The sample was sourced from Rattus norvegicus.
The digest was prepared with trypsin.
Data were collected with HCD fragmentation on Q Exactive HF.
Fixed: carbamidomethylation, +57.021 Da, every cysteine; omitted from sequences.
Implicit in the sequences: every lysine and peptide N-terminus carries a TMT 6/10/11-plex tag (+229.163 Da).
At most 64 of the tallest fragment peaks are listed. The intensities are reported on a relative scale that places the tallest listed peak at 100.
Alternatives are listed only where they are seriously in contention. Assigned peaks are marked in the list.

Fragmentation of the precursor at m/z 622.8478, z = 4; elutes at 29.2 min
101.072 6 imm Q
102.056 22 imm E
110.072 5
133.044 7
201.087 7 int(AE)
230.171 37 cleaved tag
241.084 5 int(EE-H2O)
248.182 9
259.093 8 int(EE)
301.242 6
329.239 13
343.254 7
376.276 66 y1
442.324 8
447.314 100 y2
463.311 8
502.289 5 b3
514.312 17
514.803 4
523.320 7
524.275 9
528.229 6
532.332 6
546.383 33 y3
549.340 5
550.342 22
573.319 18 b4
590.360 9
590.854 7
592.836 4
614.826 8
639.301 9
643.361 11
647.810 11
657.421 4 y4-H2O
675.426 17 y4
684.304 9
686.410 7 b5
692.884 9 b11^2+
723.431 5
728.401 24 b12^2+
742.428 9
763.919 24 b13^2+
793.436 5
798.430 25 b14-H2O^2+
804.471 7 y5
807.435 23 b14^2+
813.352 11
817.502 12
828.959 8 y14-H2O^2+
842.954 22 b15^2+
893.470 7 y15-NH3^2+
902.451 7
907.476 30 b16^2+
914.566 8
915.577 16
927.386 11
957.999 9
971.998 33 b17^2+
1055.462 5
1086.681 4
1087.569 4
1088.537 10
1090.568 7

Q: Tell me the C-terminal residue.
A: K = lysine.

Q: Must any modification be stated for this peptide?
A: No, there is none to report.

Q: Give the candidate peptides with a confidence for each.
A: SQGAIQGRPPYAASAEEVAK
Est. probability: 0.99

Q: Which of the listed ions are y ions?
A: y1, y2, y3, y4 and y5.